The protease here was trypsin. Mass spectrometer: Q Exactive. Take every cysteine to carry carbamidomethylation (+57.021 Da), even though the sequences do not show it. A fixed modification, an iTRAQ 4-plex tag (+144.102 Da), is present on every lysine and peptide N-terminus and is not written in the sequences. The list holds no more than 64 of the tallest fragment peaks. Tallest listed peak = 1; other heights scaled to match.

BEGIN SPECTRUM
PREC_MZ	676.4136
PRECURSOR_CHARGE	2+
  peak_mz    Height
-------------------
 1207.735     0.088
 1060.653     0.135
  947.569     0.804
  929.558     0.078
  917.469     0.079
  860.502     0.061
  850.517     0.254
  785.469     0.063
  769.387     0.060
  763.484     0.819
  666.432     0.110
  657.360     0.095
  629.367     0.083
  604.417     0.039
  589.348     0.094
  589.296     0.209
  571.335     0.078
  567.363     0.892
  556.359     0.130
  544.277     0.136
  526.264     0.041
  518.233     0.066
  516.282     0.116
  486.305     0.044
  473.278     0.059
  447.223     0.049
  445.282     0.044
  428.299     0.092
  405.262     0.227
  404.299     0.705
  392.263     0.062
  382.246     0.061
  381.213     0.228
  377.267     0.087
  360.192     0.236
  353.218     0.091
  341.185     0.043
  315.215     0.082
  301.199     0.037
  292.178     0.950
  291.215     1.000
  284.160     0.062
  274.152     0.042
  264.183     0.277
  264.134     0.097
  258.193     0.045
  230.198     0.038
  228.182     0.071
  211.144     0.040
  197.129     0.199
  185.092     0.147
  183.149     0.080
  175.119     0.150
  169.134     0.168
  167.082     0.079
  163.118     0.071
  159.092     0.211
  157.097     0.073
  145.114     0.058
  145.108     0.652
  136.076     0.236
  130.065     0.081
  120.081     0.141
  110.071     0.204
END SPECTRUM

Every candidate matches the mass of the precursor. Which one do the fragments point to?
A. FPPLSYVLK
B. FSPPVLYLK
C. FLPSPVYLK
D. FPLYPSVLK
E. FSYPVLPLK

Candidate C.

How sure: 99%
Peak annotations: 291.215 y1+, 292.178 b1+, 567.363 y3+, 763.484 y5+, 947.569 y7+, 404.299 y2+, 145.108 tag ion, 264.183 a1+, 850.517 y6+, 360.192 PVY internal, 136.076 immonium Y, 381.213 PSPV internal, 405.262 b2+, 197.129 PV internal, 169.134 PV-CO internal, 185.092 PS internal, 120.081 immonium F, 544.277 PSPVY internal, 1060.653 y8+, 666.432 y4+, 657.360 PSPVYL internal, 589.348 b4+, 377.267 a2+, 183.149 LP-CO internal, 167.082 PS-H2O internal, 929.558 y7-H2O+, 571.335 b4-H2O+, 157.097 PS-CO internal, 785.469 b6+, 284.160 SPV internal, 382.246 y5++, 473.278 PVYL internal, 447.223 SPVY internal, 211.144 LP internal